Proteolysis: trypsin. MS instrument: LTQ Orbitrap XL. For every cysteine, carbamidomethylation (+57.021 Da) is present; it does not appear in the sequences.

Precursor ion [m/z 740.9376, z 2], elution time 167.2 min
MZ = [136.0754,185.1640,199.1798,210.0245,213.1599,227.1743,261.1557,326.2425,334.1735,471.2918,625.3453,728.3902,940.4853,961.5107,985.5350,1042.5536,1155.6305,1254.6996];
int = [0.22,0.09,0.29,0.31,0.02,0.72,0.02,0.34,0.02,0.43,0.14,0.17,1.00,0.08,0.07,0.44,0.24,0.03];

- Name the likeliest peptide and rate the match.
  LLVLGGSLGAEPLNK
Certainty: 99%

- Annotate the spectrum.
  y2 = 261.16, y4 = 471.29, y7 = 728.39, y10 = 985.54, y11 = 1042.55, y12 = 1155.63, y13 = 1254.70, b2 = 227.17, b3 = 326.24, a2 = 199.18, internal LV-CO = 185.16, internal LV = 213.16

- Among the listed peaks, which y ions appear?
  y2, y4, y7, y10, y11, y12 and y13.

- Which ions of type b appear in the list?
  b2 and b3.

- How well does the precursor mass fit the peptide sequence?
  Referenced to the computed m/z of 740.9403, the error is -3.7 ppm.

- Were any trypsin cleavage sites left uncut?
  No, none.